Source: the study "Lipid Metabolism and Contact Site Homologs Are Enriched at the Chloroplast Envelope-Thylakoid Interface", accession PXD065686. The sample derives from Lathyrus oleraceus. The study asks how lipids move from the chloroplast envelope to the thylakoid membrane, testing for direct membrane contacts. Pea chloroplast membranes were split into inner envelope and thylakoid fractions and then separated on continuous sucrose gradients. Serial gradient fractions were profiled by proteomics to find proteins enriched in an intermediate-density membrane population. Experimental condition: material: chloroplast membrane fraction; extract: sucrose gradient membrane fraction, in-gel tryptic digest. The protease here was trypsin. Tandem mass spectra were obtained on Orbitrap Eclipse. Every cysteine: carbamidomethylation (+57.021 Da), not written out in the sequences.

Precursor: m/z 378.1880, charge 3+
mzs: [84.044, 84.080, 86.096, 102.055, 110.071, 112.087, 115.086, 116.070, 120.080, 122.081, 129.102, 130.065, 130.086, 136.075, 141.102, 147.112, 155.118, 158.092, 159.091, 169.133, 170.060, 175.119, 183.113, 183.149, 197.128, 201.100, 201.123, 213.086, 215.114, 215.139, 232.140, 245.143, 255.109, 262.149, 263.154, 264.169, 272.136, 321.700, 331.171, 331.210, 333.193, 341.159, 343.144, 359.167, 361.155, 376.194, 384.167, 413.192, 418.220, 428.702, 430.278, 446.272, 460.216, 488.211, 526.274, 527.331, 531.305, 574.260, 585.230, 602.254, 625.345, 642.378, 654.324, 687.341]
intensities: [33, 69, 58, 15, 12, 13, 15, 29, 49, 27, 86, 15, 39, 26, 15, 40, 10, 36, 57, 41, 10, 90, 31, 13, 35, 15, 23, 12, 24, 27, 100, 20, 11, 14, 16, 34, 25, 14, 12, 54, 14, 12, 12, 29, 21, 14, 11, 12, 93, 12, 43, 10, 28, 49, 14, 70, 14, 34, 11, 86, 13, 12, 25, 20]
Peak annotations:
175.119: y1 +R
232.140: y2 +G
418.220: y3 +W
531.305: y4 +L
272.136: b2 +RD
359.167: b3 +S
488.211: b4 +E
602.254: b5 +N
158.092: y1-NH3
215.114: y2-NH3
201.100: y3-NH3++
255.109: b2-NH3
341.159: b3-H2O
585.230: b5-NH3
331.171: a3
460.216: a4
574.260: a5
84.044: E-H2O immonium
86.096: L/I immonium
102.055: E immonium
112.087: R-NH3 immonium
159.091: W immonium
Match: RDSENLWGR
Posterior probability: 99%
Calculated monoisotopic mass: 1131.5421 Da; Error: +0.0 ppm; Intensity explained: 44%; Cleavages seen: 7 of 8; Precursor neutral mass: 1131.542 Da